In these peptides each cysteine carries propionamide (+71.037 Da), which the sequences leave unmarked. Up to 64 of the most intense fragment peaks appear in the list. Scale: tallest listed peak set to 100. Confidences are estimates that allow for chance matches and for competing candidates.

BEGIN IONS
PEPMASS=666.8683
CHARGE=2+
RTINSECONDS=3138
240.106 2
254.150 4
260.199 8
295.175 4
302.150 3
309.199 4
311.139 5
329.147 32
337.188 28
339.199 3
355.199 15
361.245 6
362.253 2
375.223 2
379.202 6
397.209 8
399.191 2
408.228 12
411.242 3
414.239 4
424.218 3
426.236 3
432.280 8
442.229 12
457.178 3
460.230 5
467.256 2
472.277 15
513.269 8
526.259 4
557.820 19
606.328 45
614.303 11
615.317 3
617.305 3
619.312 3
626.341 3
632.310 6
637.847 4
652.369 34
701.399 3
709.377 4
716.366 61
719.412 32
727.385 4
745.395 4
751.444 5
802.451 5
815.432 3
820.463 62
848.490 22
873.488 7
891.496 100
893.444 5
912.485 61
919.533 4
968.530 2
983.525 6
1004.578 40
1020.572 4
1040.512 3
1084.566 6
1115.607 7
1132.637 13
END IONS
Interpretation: AEQIATLCATLK
Confidence: near certain
PTMs: only the fixed ones | Chemical formula: C57H101N15O19S | Theoretical neutral mass: 1331.7119 Da | Mass error: +7.6 ppm | Explained intensity: 53% | Source protein: Syntaxin-binding protein 1 (STXBP1, P61764) | Residues: 173-184 | Taxon: Homo sapiens | Measured neutral mass: 1331.722 Da
Labelled peaks: 260.199 -> y2, 311.139 -> b3-18, 329.147 -> b3, 361.245 -> y3, 424.218 -> b4-18, 432.280 -> y4, 442.229 -> b4, 513.269 -> b5, 557.820 -> y10-18^2, 606.328 -> y5, 614.303 -> b6, 701.399 -> y6-18, 709.377 -> b7-18, 719.412 -> y6, 727.385 -> b7, 802.451 -> y7-18, 820.463 -> y7, 873.488 -> y8-18, 891.496 -> y8, 1004.578 -> y9, 1115.607 -> y10-17, 1132.637 -> y10

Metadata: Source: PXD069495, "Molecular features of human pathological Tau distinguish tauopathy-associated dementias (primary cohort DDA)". The analysed material came from Homo sapiens. Recorded for this sample: material: cerebral cortex; clinical group: Alzheimer disease; extract: sarkosyl-insoluble fraction. Digestion of the proteins employed trypsin. The mass spectrometer was timsTOF Pro.